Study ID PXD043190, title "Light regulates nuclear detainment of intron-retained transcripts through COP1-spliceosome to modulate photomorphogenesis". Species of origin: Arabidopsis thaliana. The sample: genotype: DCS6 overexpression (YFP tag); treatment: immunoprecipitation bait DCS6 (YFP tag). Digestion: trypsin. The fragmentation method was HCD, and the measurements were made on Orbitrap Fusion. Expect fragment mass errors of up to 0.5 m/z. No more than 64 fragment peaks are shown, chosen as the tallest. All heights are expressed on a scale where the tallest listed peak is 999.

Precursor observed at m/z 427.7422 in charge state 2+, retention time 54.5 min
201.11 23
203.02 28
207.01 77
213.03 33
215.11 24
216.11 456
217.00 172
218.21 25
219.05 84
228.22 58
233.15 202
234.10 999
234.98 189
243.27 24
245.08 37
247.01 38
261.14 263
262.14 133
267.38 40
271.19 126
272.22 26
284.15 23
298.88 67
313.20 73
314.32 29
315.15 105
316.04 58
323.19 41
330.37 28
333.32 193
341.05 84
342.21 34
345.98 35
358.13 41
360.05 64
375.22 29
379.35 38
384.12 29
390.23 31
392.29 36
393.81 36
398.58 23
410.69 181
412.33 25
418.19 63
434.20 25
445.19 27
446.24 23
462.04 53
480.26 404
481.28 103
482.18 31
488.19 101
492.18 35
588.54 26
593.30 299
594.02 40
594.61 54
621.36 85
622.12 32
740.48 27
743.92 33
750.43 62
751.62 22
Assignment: NFLFVSK 0.85; alternatively NFIFVSK 0.10
The sequence fits with Ile and with Leu.
Modified residues: none
Calculated monoisotopic mass: 853.4698 Da
Intensity explained: 49%
Cleavages seen: 5 of 6
Precursor neutral mass: 853.470 Da
Residues whose order the peaks leave open: S6-K7
Fragment assignments, assuming the first: 216.11 = y2-H2O; 234.10 = y2 or a2; 245.08 = b2-NH3; 262.14 = b2; 315.15 = y3-H2O; 333.32 = y3; 358.13 = b3-NH3; 375.22 = b3; 480.26 = y4; 481.28 = y4 M+1; 593.30 = y5; 621.36 = b5; 740.48 = y6